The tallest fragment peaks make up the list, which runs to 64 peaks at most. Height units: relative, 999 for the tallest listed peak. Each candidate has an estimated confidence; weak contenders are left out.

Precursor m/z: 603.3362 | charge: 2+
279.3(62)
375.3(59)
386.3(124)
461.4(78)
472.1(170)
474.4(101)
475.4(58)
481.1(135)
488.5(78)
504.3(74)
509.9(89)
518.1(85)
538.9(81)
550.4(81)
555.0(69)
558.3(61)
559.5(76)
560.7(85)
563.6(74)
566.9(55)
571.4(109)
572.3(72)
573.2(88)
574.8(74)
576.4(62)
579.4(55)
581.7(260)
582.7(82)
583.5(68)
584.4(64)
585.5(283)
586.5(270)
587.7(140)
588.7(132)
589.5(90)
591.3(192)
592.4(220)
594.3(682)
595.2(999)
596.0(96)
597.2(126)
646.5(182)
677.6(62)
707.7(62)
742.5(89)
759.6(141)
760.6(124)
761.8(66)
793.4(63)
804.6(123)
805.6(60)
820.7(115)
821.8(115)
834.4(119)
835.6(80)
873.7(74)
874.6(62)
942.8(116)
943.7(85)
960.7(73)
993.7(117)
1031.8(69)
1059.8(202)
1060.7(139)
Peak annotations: 707.7 [y6] | 820.7 [y7] | 386.3 [b3] | 646.5 [b5] | 759.6 [b6] | 873.7 [b7] | 960.7 [b8] | 481.1 [b8++] | 1059.8 [b9] | 742.5 [b6-NH3] | 594.3 [prec-H2O++] | 1060.7 [b9 13C]
Rank 1: RNDIFLNSVK, probability 0.99
Monoisotopic mass: 1204.6564 Da
Error: +1.2 ppm
Matched intensity: 25%
Bond coverage: 7 of 9
Measured neutral mass: 1204.658 Da

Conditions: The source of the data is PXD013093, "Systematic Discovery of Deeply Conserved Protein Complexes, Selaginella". Sample species: Selaginella moellendorffii. The proteins underwent trypsin digestion. These spectra were measured on Orbitrap Fusion Lumos. Expect fragment mass errors of up to 0.5 m/z.